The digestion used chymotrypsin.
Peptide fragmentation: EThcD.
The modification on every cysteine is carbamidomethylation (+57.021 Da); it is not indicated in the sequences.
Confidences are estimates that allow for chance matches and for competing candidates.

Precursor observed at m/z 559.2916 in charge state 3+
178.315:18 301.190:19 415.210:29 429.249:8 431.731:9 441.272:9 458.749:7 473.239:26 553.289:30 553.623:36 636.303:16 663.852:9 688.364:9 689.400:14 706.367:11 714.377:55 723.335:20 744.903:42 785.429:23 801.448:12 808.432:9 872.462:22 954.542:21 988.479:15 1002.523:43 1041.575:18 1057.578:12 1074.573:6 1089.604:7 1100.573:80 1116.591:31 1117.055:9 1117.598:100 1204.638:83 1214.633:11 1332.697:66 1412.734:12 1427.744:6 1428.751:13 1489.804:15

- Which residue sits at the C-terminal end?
  It is tryptophan (W).

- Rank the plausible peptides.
  TFTPKPAPPSYQRW (confident, 99%)

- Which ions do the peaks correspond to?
  429.249 c8++, 473.239 z3, 553.289 parent-H2O+++, 553.623 parent-H2O+++ isotope, 636.303 z4, 663.852 y11++, 689.400 c6, 706.367 z12++, 714.377 y12++, 723.335 z5, 744.903 c13++, 954.542 c9, 988.479 z8, 1041.575 c10, 1204.638 c11, 1214.633 z10+H, 1332.697 c12, 1412.734 z12+H, 1427.744 y12

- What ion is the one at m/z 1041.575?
  At m/z 1041.575 the ion is c10, which denotes the first 10 residues (TFTPKPAPPS), charge 1+.